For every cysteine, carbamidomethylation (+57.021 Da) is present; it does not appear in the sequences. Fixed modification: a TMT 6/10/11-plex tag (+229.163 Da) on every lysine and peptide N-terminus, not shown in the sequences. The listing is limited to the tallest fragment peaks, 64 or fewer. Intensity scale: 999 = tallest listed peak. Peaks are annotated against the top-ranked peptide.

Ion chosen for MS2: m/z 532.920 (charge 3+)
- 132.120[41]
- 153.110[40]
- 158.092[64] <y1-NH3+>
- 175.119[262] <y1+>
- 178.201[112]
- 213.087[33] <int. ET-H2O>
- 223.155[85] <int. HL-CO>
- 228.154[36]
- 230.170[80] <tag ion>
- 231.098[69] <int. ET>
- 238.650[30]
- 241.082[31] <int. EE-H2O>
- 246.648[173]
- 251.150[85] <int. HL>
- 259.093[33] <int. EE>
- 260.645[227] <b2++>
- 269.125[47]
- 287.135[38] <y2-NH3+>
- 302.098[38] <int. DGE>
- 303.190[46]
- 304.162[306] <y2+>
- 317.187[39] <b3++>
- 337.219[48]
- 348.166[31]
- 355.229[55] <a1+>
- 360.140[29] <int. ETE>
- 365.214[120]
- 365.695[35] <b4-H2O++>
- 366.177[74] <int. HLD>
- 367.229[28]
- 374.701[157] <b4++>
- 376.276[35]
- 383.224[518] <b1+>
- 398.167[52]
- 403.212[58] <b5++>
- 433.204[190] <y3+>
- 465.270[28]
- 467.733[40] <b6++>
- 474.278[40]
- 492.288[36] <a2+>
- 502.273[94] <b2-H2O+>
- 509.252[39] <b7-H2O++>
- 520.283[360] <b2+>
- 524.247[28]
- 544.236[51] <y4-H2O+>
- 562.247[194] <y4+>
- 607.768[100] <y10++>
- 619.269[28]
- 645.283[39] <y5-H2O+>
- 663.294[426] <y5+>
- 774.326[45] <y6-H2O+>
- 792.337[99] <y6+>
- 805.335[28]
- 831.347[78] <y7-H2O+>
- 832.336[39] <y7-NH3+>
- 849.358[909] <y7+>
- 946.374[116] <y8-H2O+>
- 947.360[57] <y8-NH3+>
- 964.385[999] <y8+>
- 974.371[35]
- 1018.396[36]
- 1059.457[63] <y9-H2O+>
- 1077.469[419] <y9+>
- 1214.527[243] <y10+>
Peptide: H[Oxidation]HLDGETEEER - 0.90
PTMs: oxidation on H1
Molecular formula: C62[13C]4H102N19[15N]O26
Intensity explained: 87%
Bond coverage: 10 of 10
Protein's organism: Mus musculus
Precursor neutral mass: 1595.738 Da
Order not fixed by the main ion series: none

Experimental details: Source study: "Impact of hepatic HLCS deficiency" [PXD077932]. This sample is of Mus musculus origin. Sample conditions: run type: fraction series; material: liver; genotype: Hlcs floxed; time: 24 h fasted; tmt mix: eGFP-injected control and iCre-injected Hlcs liver knockout; fraction: 2. Cleavage enzyme: trypsin. Measured on Orbitrap Fusion Lumos (HCD).